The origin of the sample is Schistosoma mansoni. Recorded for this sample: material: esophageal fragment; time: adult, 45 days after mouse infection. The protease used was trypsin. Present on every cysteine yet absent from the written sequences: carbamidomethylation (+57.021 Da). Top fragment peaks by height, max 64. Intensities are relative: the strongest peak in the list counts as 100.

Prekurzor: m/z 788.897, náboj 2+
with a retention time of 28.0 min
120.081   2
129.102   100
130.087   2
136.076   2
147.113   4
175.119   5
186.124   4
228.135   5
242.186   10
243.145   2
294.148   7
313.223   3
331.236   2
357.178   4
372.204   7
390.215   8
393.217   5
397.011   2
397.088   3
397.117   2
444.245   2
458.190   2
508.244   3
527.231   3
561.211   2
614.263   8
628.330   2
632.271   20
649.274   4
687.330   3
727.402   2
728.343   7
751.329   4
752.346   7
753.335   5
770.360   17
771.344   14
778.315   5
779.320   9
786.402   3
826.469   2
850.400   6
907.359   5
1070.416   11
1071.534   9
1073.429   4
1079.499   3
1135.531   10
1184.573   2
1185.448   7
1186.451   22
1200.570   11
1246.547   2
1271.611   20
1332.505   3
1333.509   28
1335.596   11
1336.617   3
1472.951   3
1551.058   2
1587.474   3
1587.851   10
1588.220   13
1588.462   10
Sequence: LKAEGEVVNEDVM(+15.99)K
Estimated probability: 0.90
Formula: C66H113N17O25S | Share of listed intensity explained: 42% | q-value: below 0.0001 | Protein match: Coatomer subunit delta (A0A5K4F7M2) | Order taken from the database: L1-K2, G5-E6, N9-E10
Interpreted peaks: 129.102 -> y1-H2O, 130.087 -> y1-NH3, 147.113 -> y1, 242.186 -> b2, 294.148 -> y2, 313.223 -> b3, 393.217 -> y3, 444.245 -> y4-CH4SO, 508.244 -> y4, 628.330 -> b6, 687.330 -> y6-CH4SO, 727.402 -> b7, 751.329 -> y6, 786.402 -> y7-CH4SO, 826.469 -> b8, 850.400 -> y7, 1071.534 -> y10-CH4SO, 1135.531 -> y10, 1184.573 -> b11, 1200.570 -> y11-CH4SO, 1271.611 -> y12-CH4SO
Probable second peptide in the scan: GGKFDYEEACNER, 2+, precursor 787.83. Ions: 175.119 -> y1, 243.145 -> b3, 390.215 -> b4, 649.274 -> y5, 778.315 -> y6, 907.359 -> y7, 1070.416 -> y8, 1185.448 -> y9